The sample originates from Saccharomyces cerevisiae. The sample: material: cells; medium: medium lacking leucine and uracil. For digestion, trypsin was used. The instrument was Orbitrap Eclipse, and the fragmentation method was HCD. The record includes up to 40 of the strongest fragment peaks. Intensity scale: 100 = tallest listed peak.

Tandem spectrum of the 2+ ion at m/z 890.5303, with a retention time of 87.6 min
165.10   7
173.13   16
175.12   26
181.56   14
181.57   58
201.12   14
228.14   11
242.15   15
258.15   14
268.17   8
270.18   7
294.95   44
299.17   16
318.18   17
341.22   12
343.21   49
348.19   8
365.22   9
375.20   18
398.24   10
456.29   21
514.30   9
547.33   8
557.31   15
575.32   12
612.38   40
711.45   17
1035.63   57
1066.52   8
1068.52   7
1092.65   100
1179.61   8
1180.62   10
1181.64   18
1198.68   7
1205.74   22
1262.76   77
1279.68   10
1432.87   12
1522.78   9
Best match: SLFK[Acetyl]GLGPNLVGVIPAR
How sure: near certain, 99%
Other candidates: -
PTMs: acetylation on K4
Chemical formula: C83H138N22O21
Theoretical neutral mass: 1779.0407 Da
Source protein: Mitochondrial pyrimidine nucleotide transporter RIM2 (RIM2, P38127)
Location: 134-150
Organism: Saccharomyces cerevisiae
Observed mass: 1779.046 Da
Order taken from the database: S1-L2, P8-L10, G12-V13, P15-A16
Peak annotations: 173.13 -> a2, 175.12 -> y1, 201.12 -> b2, 228.14 -> int K[Acetyl]G, 268.17 -> int LGP, 270.18 -> int LVG, 318.18 -> int FK[Acetyl], 341.22 -> int K[Acetyl]GL, 343.21 -> y3, 348.19 -> b3, 375.20 -> int FK[Acetyl]G, 398.24 -> int K[Acetyl]GLG, 456.29 -> y4, 547.33 -> a5, 557.31 -> b5-H2O, 575.32 -> b5, 612.38 -> y6, 711.45 -> y7, 1035.63 -> y10, 1092.65 -> y11, 1205.74 -> y12, 1262.76 -> y13, 1432.87 -> y14